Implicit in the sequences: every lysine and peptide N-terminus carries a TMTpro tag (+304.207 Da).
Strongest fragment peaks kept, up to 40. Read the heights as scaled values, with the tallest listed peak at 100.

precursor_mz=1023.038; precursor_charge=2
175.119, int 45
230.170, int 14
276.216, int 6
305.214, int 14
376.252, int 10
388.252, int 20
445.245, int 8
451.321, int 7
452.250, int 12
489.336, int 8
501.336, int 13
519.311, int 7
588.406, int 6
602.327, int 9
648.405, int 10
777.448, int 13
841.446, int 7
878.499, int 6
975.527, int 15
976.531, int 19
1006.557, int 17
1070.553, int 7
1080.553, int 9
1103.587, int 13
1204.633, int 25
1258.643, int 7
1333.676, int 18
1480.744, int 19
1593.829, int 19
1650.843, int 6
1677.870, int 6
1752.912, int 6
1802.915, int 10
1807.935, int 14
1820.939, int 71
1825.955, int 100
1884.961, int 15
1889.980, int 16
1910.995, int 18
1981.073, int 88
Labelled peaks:
175.119	y1 +R
602.327	y5
975.527	y8 +PLY
1103.587	y9 +Q
1204.633	y10 +T
1333.676	y11 +E
1480.744	y12 +F
1593.829	y13 +L
452.250	b1 +M[Oxidation]
841.446	b4 +LFE
1070.553	b6 +TQ
501.336	b2-CH4SO
648.405	b3-CH4SO
777.448	b4-CH4SO
878.499	b5-CH4SO
1006.557	b6-CH4SO
445.245	int PLYA
305.214	whole tag
976.531	y8+i
Sequence: M[Oxidation]LFETQPLYAIQDR
Match confidence: 0.99
Molecular formula: C86[13C]7H146N20[15N]2O27S | Monoisotopic mass: 2044.0624 Da | Intensity explained: 39% | Bonds covered: 8 of 13 | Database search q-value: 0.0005 | Residues the ladder does not order: P7-Y9, A10-D13

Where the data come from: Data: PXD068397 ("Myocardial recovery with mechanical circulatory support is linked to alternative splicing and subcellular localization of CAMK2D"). Species of origin: Homo sapiens. Digest: trypsin. Note that the instrument was Q Exactive HF-X. Where isotope peaks gave a fragment's charge, it was converted to its singly charged m/z.